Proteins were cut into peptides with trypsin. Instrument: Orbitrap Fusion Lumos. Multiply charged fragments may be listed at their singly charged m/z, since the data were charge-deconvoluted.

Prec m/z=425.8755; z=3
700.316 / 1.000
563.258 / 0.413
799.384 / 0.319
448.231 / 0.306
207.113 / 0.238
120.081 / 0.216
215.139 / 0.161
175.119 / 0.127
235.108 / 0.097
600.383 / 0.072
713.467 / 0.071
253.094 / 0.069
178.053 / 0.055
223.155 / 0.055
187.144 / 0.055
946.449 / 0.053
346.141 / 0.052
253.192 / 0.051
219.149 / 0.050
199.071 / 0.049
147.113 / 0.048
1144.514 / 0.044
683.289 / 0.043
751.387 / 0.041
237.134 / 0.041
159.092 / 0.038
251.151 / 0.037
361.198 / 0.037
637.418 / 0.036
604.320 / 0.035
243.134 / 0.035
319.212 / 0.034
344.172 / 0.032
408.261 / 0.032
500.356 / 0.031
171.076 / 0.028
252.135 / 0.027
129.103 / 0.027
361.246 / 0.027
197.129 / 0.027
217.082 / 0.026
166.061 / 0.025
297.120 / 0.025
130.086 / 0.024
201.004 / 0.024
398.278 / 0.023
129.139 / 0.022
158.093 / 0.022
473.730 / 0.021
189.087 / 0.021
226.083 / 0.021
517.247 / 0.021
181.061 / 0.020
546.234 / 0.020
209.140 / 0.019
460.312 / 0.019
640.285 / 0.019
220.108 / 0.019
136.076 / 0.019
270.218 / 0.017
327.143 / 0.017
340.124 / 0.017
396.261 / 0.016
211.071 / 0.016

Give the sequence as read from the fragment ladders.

Neutral mass 1274.605 Da (precursor m/z 425.8755, 3+).

Beginning at water plus a proton (19.018), read the y ions from the C-terminus:
y1 175.119: +156.101 = R
y2 361.198: +186.079 = W
y3 448.231: +87.033 = S
y4 563.258: +115.027 = D
y5 700.316: +137.058 = H
y6 799.384: +99.068 = V
y7 946.449: +147.065 = F
What remains between the final y ion and the whole peptide (MH+)? 329.16 = a stretch that the mass alone does not identify

What the steps support is {329.16}FVHDSWR; they leave the rest open.

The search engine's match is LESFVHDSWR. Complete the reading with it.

329.16: LES, 329.159 by calculation
The peptide's calculated mass is 1274.604 Da.

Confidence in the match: 0.99
Ions assigned: 700.316 [y(5)], 563.258 [y(4)], 799.384 [y(6)], 448.231 [y(3)], 207.113 [int SF-CO], 120.081 [immonium F], 215.139 [a(2)], 175.119 [y(1)], 235.108 [int SF], 253.094 [int HD], 946.449 [y(7)], 199.071 [int ES-H2O], 1144.514 [y(9)-H2O], 683.289 [y(5)-NH3], 237.134 [int VH], 159.092 [immonium W], 361.198 [y(2)], 243.134 [b(2)], 344.172 [y(2)-NH3], 217.082 [int ES], 158.093 [y(1)-NH3], 473.730 [y(7)²⁺], 189.087 [int ES-CO], 517.247 [y(8)²⁺], 546.234 [y(4)-NH3], 209.140 [int VH-CO], 340.124 [int HDS]